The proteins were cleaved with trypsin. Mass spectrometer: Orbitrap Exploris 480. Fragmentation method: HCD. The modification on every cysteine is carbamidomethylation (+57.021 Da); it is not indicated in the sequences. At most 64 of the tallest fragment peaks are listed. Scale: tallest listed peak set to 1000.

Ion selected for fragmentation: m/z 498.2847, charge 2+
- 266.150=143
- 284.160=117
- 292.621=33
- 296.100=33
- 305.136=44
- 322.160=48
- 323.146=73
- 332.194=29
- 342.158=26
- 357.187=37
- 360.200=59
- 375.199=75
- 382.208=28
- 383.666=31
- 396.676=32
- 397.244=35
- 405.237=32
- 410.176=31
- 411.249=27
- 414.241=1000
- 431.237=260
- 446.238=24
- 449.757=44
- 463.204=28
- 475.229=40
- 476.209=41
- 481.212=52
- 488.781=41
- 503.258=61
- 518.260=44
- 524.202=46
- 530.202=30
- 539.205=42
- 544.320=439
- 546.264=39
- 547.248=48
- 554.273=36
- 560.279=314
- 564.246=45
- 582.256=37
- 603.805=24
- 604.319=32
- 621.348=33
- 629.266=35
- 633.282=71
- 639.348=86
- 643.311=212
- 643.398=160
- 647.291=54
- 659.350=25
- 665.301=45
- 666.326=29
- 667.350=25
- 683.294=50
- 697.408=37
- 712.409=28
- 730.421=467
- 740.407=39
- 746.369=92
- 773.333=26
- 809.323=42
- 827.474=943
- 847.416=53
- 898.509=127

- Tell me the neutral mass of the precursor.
  From (m/z − 1.00728) × 2 we get 994.555 Da.

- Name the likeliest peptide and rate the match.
  PAPSVLANAR (99%)

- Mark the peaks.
  360.200 is y3 | 431.237 is y4 | 544.320 is y5 | 730.421 is y7 | 827.474 is y8 | 414.241 is y8++ | 898.509 is y9 | 449.757 is y9++ | 266.150 is b3 | 712.409 is y7-H2O | 405.237 is y8-H2O++ | 284.160 is internal-PSV | 397.244 is internal-PSVL

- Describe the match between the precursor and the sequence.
  The m/z calculates to 498.2853, so the error is -1.1 ppm.

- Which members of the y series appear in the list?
  y3, y4, y5, y7, y8 and y9.